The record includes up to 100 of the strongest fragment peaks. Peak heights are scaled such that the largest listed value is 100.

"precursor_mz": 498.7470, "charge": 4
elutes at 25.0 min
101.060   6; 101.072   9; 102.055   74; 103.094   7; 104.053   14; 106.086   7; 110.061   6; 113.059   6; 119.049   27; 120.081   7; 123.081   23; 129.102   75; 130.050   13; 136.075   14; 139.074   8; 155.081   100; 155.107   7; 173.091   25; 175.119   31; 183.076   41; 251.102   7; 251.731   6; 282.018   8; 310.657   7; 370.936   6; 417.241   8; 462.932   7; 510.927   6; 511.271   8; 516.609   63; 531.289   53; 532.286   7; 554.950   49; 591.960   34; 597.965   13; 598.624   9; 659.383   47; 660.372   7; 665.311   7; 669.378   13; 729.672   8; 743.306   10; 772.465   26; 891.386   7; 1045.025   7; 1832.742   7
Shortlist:
1. EAEN(+0.98)SRLC(+57.02)MQIKNLER, 60%
2. EAENSRLC(+57.02)MQ(+0.98)IKNLER, 40%
Protein match: Outer dense fiber protein 2 (ODF2, Q5BJF6)
Position in protein: 357-372
Organism: Homo sapiens
Precursor neutral mass: 1990.959 Da
Ions assigned (first sequence): {"a1": 102.055, "y12^3+": 516.609, "y4": 531.289, "y13^3+": 554.950, "y5": 659.383, "b2-H2O": 183.076, "y1": 175.119, "y6": 772.465, "a2": 173.091, "imm M": 104.053, "y14^3+": 597.965, "imm Q": 101.072, "y3": 417.241}

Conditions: The specimen is from Homo sapiens. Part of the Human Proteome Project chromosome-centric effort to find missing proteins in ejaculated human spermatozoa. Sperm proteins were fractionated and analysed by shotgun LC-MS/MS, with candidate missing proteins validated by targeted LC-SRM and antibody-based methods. Sample conditions: material: ejaculated spermatozoa. Protease for the digest: trypsin. Ions fragmented via HCD.